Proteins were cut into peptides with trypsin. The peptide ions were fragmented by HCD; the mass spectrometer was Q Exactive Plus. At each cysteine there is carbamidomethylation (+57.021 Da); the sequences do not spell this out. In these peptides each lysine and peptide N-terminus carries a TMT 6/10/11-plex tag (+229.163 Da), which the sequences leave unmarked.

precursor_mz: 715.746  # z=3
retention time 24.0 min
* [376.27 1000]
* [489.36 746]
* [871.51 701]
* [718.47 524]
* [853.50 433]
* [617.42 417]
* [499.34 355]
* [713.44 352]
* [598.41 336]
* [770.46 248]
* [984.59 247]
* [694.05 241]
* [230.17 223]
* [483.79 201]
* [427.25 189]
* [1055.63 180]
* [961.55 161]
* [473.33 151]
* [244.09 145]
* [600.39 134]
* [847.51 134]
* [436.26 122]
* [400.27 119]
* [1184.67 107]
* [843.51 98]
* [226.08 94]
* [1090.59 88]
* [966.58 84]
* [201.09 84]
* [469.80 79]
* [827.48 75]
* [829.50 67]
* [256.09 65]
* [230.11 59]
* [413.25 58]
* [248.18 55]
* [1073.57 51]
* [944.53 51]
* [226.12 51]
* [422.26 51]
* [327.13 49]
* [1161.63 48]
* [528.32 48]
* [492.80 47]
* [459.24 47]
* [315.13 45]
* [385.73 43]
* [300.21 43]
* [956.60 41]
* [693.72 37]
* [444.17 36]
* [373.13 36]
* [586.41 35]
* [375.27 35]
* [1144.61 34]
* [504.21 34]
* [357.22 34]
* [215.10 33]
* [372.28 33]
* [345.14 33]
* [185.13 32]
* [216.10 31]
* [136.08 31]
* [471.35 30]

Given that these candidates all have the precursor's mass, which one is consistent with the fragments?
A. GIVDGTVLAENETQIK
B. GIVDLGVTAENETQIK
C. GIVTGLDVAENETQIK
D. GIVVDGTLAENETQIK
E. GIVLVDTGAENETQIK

Candidate D: GIVVDGTLAENETQIK. Matched b and y ions by option: 14 for A, 13 for B, 14 for C, 17 for D and 13 for E.

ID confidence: 0.90
Interpreted peaks:
| m/z | ion |
|---|---|
| 376.27 | y1 |
| 489.36 | y2 |
| 617.42 | y3 |
| 718.47 | y4 |
| 847.51 | y5 |
| 961.55 | y6 |
| 1090.59 | y7 |
| 1161.63 | y8 |
| 400.27 | b2 |
| 499.34 | b3 |
| 598.41 | b4 |
| 713.44 | b5 |
| 770.46 | b6 |
| 871.51 | b7 |
| 984.59 | b8 |
| 1055.63 | b9 |
| 1184.67 | b10 |
| 600.39 | y3-NH3 |
| 829.50 | y5-H2O |
| 944.53 | y6-NH3 |
| 1073.57 | y7-NH3 |
| 1144.61 | y8-NH3 |
| 853.50 | b7-H2O |
| 966.58 | b8-H2O |
| 372.28 | a2 |
| 471.35 | a3 |
| 843.51 | a7 |
| 956.60 | a8 |
| 185.13 | int. LA |
| 201.09 | int. AE |
| 215.10 | int. VD |
| 216.10 | int. EN-CO |
| 226.08 | int. EN-H2O |
| 230.11 | int. TQ |
| 244.09 | int. EN |
| 315.13 | int. AEN |
| 327.13 | int. NET-H2O |
| 345.14 | int. NET |
| 373.13 | int. ENE |
| 427.25 | int. IVVD |
| 444.17 | int. AENE |
| 230.17 | intact tag |